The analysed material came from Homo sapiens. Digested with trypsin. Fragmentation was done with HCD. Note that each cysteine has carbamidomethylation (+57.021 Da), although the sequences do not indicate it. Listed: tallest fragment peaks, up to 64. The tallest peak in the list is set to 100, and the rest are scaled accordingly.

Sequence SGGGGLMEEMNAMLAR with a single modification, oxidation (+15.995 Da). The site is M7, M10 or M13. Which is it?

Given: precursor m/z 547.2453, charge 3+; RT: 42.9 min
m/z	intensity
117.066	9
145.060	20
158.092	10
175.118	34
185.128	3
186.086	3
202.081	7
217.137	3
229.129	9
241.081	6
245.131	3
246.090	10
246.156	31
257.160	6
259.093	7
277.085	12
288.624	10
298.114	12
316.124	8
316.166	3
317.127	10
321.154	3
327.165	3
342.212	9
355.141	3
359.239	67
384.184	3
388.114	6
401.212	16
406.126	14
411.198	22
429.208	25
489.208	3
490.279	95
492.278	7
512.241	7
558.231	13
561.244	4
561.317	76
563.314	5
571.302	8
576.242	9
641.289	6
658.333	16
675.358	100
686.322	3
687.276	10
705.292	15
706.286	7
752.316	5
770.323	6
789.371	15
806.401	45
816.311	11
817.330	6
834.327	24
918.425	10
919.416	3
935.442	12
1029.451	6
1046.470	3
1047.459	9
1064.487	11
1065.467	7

When tested against b8 at 705.292, y7 at 806.401 and b9 at 834.327, the placement at M7 holds and the placement at M10 does not. y4 at 490.279, y5 at 561.317 and y6 at 675.358 can be explained by M7 but not by M13. Site assignment: M7 (SGGGGLM[+15.9949]EEMNAMLAR).

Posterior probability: 99%
Fragment annotation:
* 175.12 = y1
* 246.16 = y2
* 359.24 = y3
* 490.28 = y4
* 561.32 = y5
* 675.36 = y6
* 806.40 = y7
* 935.44 = y8
* 1064.49 = y9
* 145.06 = b2
* 202.08 = b3
* 316.12 = b5
* 429.21 = b6
* 576.24 = b7
* 705.29 = b8
* 834.33 = b9
* 158.09 = y1-NH3
* 229.13 = y2-NH3
* 342.21 = y3-NH3
* 658.33 = y6-NH3
* 789.37 = y7-NH3
* 1046.47 = y9-H2O
* 1047.46 = y9-NH3
* 298.11 = b5-H2O
* 411.20 = b6-H2O
* 512.24 = b7-CH4SO
* 558.23 = b7-H2O
* 641.29 = b8-CH4SO
* 687.28 = b8-H2O
* 816.31 = b9-H2O
* 117.07 = a2
* 401.21 = a6
* 185.13 = internal-LA
* 186.09 = internal-NA
* 217.14 = internal-ML-CO
* 241.08 = internal-EE-H2O
* 245.13 = internal-ML
* 246.09 = internal-MN
* 259.09 = internal-EE
* 277.09 = internal-M[+15.9949]E
* 316.17 = internal-AML
* 317.13 = internal-MNA
* 388.11 = internal-M[+15.9949]EE-H2O
* 406.13 = internal-M[+15.9949]EE